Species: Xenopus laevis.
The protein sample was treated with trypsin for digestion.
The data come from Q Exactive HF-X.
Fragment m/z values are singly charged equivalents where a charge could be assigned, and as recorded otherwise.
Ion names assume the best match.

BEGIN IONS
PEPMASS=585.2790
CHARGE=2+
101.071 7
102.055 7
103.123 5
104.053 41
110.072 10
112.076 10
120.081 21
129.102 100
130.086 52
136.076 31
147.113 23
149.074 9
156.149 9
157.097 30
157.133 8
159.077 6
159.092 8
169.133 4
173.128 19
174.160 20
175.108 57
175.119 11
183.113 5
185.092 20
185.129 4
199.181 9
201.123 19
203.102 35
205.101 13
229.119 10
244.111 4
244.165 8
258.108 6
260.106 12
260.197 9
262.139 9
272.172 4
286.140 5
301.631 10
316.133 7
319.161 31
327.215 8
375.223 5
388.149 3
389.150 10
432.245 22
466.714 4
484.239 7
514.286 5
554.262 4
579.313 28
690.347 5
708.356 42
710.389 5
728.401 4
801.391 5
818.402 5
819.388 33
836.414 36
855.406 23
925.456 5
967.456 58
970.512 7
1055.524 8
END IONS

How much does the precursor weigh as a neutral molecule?
1168.543 Da, i.e. (m/z − 1.00728) × 2.

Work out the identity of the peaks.
immonium Q 101.071 | immonium E 102.055 | immonium M 104.053 | immonium F 120.081 | y_1-H2O 129.102 | y_1-NH3 130.086 | y_1 147.113 | a_2 175.108 | b_2-H2O 185.092 | b_2 203.102 | internal-QE 258.108 | internal-MQ 260.106 | y_2 262.139 | internal-LGD 286.140 | b_3-H2O 316.133 | y_3 319.161 | internal-MQE 389.150 | y_4 432.245 | y_5 579.313 | y_6-H2O 690.347 | y_6 708.356 | y_7-H2O 818.402 | y_7-NH3 819.388 | y_7 836.414 | y_8 967.456

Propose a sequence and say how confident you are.
1) TTMQEFLGDK 99%

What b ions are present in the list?
b2.

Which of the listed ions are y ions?
y1, y2, y3, y4, y5, y6, y7 and y8.

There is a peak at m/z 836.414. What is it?
The peak at m/z 836.414 comes from y_7, that is, the last 7 residues (QEFLGDK), charge 1+.